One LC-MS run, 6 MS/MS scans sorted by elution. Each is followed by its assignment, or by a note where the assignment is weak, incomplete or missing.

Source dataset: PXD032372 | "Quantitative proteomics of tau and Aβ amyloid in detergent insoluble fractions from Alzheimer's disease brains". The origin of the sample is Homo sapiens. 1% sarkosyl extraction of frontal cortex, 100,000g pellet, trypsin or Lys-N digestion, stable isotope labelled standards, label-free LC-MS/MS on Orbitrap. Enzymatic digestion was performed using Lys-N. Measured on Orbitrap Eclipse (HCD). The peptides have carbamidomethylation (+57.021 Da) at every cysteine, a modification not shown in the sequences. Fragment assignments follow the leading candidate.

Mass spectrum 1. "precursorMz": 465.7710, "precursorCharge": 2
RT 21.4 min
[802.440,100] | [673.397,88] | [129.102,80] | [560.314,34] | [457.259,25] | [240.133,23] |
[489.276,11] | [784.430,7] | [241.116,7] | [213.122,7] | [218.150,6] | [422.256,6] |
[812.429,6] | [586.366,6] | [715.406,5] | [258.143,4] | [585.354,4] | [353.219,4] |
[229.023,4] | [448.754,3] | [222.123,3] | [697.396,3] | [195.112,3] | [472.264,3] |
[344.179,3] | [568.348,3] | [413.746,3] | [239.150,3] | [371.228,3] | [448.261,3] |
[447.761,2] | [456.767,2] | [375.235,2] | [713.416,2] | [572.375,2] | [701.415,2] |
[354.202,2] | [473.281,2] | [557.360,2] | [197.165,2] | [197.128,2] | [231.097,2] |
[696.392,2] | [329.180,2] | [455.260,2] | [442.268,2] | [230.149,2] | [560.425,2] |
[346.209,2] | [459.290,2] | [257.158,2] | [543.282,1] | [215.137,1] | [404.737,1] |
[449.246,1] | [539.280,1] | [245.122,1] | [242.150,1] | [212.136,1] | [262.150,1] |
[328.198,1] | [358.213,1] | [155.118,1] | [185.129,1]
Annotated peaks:
185.129 → LA internal
213.122 → b4-NH3++
230.149 → a2
240.133 → b2-H2O
241.116 → b2-NH3
245.122 → y2-NH3
258.143 → b2
262.150 → y2
328.198 → y6-H2O++
353.219 → b3-H2O
354.202 → b3-NH3
371.228 → b3
375.235 → y3
404.737 → b7-NH3++
442.268 → b4
456.767 → precursor-H2O++
457.259 → precursor-NH3++
489.276 → y4
539.280 → b5-NH3
543.282 → y5-NH3
560.314 → y5
673.397 → y6
784.430 → y7-H2O
802.440 → y7
Candidates, best first:
- KELANIRS - high
Intensity explained: 64%

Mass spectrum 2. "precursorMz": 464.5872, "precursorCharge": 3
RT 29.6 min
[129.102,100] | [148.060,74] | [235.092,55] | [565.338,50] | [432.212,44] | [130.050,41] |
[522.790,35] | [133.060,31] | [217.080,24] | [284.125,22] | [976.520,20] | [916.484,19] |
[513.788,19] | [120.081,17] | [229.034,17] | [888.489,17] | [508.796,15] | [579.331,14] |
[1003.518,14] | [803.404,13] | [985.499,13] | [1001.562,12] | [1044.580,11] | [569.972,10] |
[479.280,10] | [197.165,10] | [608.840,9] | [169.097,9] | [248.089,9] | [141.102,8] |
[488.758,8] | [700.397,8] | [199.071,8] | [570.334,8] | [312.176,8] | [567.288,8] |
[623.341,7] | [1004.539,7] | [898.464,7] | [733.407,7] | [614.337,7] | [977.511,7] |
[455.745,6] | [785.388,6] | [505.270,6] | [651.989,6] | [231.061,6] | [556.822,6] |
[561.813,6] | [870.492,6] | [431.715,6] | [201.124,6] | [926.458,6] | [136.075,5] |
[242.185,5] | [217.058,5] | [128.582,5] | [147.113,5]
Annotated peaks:
130.050 → y1-H2O
141.102 → b3-H2O++
148.060 → y1
217.080 → y2-H2O
235.092 → y2
242.185 → b2
479.280 → b9++
513.788 → b10-H2O++
522.790 → b10++
570.334 → b11-H2O++
579.331 → b11++
614.337 → b12-NH3++
1044.580 → b10
Candidates, best first:
- KIGSISRQSSLSE - fairly high
Intensity explained: 34%
Taxon: Homo sapiens

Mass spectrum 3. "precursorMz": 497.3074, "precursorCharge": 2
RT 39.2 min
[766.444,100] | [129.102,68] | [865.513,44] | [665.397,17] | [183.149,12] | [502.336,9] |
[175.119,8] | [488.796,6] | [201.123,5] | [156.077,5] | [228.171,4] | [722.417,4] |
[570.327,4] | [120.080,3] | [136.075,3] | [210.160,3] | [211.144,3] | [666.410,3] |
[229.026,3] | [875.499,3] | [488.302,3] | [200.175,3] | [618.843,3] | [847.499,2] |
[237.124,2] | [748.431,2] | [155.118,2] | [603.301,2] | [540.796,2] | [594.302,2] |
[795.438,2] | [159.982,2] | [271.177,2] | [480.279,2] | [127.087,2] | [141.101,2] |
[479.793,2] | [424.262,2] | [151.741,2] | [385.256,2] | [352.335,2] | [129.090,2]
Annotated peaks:
136.075 → imm Y
175.119 → y1
200.175 → a2
201.123 → VT internal
210.160 → b2-H2O
211.144 → b2-NH3
228.171 → b2
271.177 → y2-NH3
488.302 → precursor-H2O++
488.796 → precursor-NH3++
502.336 → y4
665.397 → y5
748.431 → y6-H2O
766.444 → y6
847.499 → y7-H2O
865.513 → y7
Candidates, best first:
- KVTYTLLR - high
Intensity explained: 61%
Taxon: Homo sapiens

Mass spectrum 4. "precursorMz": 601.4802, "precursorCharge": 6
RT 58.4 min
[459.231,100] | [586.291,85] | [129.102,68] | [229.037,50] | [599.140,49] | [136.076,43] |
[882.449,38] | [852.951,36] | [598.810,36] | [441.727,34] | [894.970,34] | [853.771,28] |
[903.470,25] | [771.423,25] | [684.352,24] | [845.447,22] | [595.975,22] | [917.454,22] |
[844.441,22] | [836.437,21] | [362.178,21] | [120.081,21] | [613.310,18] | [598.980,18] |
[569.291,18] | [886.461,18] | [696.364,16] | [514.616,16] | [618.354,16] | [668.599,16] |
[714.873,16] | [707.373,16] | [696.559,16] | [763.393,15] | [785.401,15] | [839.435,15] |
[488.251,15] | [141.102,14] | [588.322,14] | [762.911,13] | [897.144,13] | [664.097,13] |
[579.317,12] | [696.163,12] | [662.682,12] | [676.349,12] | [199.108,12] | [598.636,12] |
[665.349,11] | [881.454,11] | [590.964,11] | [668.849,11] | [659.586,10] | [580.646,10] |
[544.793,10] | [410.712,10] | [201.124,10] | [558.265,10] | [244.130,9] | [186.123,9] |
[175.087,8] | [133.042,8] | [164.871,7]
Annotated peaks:
120.081 → b3-H2O++
136.076 → imm Y
186.123 → b2
362.178 → y6++
459.231 → y8++
514.616 → b14+++
586.291 → y5
598.636 → precursor-NH3^6
665.349 → b12++
714.873 → b13++
762.911 → b14-NH3++
771.423 → b14++
844.441 → b15-NH3++
852.951 → b15++
894.970 → b16-NH3++
903.470 → b16++
917.454 → y8
Candidates, best first:
- KGADRSTSQRIEVLYTPTAMIRPDPPHPREGQ - fairly high
Intensity explained: 38%
Taxon: Homo sapiens

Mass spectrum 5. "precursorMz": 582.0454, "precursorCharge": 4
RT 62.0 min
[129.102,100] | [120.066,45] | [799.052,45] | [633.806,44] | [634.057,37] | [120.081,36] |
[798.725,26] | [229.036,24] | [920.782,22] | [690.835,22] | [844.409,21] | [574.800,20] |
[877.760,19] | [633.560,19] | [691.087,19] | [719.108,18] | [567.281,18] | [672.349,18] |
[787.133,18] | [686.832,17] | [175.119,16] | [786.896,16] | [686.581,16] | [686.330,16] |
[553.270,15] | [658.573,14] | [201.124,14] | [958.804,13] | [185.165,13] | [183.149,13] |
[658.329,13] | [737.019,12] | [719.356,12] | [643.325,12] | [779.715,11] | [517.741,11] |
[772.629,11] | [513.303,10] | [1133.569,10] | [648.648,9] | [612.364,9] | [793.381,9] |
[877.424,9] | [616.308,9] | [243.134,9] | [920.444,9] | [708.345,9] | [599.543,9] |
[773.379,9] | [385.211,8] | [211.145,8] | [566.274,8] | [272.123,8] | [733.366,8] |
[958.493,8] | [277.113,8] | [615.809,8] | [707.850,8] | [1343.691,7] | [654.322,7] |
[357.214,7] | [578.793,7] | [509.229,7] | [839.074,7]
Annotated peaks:
120.066 → y1
120.081 → imm F
201.124 → y2-H2O
509.229 → b9-NH3++
517.741 → b9++
567.281 → b10++
615.809 → b11++
616.308 → b11++ 13C
672.349 → b12++
1133.569 → b10
1343.691 → b12
Candidates, best first:
- KAAFERESDVPLKTEEFEVT - fairly high
Intensity explained: 18%
Taxon: Homo sapiens

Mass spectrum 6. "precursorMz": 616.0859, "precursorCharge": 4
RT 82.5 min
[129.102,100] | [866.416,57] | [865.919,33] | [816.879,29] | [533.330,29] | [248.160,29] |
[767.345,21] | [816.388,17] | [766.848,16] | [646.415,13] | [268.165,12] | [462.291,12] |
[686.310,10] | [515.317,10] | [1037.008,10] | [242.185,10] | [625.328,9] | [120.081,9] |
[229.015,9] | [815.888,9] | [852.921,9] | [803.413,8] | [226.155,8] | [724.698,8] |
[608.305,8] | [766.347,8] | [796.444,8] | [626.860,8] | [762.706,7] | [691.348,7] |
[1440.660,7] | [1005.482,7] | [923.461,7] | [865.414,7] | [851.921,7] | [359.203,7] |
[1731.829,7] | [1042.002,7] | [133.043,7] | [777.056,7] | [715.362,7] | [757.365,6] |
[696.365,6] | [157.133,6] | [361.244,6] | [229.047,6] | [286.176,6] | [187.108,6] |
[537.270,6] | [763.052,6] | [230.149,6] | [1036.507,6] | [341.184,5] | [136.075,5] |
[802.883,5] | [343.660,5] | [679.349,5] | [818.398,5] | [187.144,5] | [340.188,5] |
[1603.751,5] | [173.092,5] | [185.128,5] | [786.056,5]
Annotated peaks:
226.155 → b2
343.660 → y6++
359.203 → y3
626.860 → b11++
686.310 → y6
796.444 → b14++
Candidates, best first:
- KPRISWLTNGVPIEIAPDDPSR - low